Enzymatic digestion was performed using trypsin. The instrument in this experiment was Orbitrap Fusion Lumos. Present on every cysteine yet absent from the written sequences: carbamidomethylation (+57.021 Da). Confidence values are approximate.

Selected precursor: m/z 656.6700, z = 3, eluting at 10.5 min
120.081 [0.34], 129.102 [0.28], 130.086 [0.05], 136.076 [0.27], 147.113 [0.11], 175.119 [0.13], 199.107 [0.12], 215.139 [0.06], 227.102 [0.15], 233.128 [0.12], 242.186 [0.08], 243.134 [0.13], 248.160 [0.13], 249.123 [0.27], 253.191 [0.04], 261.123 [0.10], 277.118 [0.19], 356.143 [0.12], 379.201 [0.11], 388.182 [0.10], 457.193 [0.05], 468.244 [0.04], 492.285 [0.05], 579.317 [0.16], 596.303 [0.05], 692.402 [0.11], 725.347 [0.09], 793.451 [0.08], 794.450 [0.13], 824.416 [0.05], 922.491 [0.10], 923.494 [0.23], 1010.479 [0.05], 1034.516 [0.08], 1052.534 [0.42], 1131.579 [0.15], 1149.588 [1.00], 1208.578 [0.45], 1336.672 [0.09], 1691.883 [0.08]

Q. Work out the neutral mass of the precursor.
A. 1966.988 Da, which is the difference m/z − 1.00728 multiplied by 3.

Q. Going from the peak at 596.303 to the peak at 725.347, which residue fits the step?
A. Delta = 129.044; match: glutamate (E) (residue mass 129.043).

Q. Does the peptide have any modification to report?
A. None.

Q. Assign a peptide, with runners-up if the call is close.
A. FELELKPTGEVEQYSAK
Estimated confidence: 99%
Other possibilities: nothing close

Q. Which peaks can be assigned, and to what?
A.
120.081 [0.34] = imm F, 129.102 [0.28] = y1-H2O, 130.086 [0.05] = y1-NH3, 136.076 [0.27] = imm Y, 147.113 [0.11] = y1, 175.119 [0.13] = unknown, 199.107 [0.12] = unknown, 215.139 [0.06] = unknown, 227.102 [0.15] = unknown, 233.128 [0.12] = unknown, 242.186 [0.08] = unknown, 243.134 [0.13] = unknown, 248.160 [0.13] = unknown, 249.123 [0.27] = a2, 253.191 [0.04] = unknown, 261.123 [0.10] = unknown, 277.118 [0.19] = b2, 356.143 [0.12] = unknown, 379.201 [0.11] = unknown, 388.182 [0.10] = unknown, 457.193 [0.05] = unknown, 468.244 [0.04] = y4, 492.285 [0.05] = unknown, 579.317 [0.16] = unknown, 596.303 [0.05] = y5, 692.402 [0.11] = unknown, 725.347 [0.09] = y6, 793.451 [0.08] = unknown, 794.450 [0.13] = unknown, 824.416 [0.05] = y7, 922.491 [0.10] = unknown, 923.494 [0.23] = unknown, 1010.479 [0.05] = y9, 1034.516 [0.08] = unknown, 1052.534 [0.42] = unknown, 1131.579 [0.15] = unknown, 1149.588 [1.00] = unknown, 1208.578 [0.45] = y11, 1336.672 [0.09] = y12, 1691.883 [0.08] = y15